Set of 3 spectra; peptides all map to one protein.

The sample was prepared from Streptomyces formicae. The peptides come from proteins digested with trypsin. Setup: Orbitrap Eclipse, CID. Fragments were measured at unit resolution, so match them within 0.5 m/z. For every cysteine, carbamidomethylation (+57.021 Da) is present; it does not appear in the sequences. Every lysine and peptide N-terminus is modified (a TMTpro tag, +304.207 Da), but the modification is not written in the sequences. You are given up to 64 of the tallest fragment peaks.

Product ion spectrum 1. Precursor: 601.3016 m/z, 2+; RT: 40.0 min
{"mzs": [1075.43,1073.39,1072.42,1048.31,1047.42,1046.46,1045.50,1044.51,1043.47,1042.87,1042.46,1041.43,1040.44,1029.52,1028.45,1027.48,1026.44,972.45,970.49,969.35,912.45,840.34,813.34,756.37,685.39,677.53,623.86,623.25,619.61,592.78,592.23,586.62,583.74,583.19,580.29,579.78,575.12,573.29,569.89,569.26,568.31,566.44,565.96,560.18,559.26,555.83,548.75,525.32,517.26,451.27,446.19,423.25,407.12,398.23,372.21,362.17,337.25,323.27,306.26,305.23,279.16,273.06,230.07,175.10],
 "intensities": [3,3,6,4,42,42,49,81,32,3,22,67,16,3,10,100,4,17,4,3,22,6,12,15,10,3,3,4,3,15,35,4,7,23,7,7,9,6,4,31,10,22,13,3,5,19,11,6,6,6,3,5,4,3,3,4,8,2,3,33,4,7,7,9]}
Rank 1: GYCAGVDR
Conf.: 0.99
Labelled peaks: 175.10 (y1); 446.19 (y4); 517.26 (y5); 840.34 (y7); 362.17 (b1); 525.32 (b2); 685.39 (b3); 756.37 (b4); 813.34 (b5); 912.45 (b6); 1027.48 (b7); 273.06 (y2-NH3); 372.21 (y3-NH3); 592.23 (parent-H2O(2+)); 1028.45 (b7 M+1)

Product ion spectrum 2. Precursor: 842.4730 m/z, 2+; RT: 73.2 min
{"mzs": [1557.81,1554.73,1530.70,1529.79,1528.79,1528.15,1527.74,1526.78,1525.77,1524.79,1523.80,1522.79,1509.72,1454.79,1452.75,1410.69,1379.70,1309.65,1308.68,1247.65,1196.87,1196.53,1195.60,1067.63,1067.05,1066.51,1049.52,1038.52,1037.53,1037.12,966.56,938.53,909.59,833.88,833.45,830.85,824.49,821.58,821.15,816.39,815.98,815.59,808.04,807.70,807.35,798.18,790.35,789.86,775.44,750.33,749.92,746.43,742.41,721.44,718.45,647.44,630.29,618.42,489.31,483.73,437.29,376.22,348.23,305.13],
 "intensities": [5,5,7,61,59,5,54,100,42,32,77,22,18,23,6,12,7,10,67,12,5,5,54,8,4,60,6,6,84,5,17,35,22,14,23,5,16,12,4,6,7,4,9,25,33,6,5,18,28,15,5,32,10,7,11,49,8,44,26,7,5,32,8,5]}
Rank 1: ALEQYGAPIYVR
Conf.: 0.99
Labelled peaks: 437.29 (y3); 647.44 (y5); 718.45 (y6); 775.44 (y7); 938.53 (y8); 1066.51 (y9); 1195.60 (y10); 1308.68 (y11); 376.22 (b1); 489.31 (b2); 618.42 (b3); 746.43 (b4); 909.59 (b5); 966.56 (b6); 1037.53 (b7); 1247.65 (b9); 1410.69 (b10); 1509.72 (b11); 630.29 (y5-NH3); 1049.52 (y9-NH3); 348.23 (a1); 833.45 (parent-H2O(2+)); 1038.52 (b7 M+1); 1196.53 (y10 M+1); 1309.65 (y11 M+1)

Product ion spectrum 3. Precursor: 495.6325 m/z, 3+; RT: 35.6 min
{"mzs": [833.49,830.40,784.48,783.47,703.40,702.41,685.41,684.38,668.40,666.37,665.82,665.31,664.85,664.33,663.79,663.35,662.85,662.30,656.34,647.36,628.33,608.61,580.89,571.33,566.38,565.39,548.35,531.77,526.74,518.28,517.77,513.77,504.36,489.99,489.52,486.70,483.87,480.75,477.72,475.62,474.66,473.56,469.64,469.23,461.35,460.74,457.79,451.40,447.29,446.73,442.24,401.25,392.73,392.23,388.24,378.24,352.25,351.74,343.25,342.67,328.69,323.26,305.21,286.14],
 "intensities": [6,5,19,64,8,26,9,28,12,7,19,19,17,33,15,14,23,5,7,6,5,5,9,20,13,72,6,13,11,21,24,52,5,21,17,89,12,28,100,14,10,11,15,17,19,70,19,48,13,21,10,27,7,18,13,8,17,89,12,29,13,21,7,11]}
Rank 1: HEIVHNK
Conf.: 0.99
Labelled peaks: 451.40 (y1); 565.39 (y2); 702.41 (y3); 351.74 (y3(2+)); 401.25 (y4(2+)); 457.79 (y5(2+)); 442.24 (b1); 571.33 (b2); 286.14 (b2(2+)); 684.38 (b3); 783.47 (b4); 392.23 (b4(2+)); 460.74 (b5(2+)); 517.77 (b6(2+)); 548.35 (y2-NH3); 656.34 (a3); 566.38 (y2 M+1); 703.40 (y3 M+1); 784.48 (b4 M+1)

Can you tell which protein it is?
4-hydroxy-3-methylbut-2-enyl diphosphate reductase (ispH, A0A291QFA2).

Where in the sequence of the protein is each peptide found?
GYCAGVDR (20-27), ALEQYGAPIYVR (35-46), HEIVHNK (47-53).

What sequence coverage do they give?
They cover 8% of the protein, 27 of its 330 residues.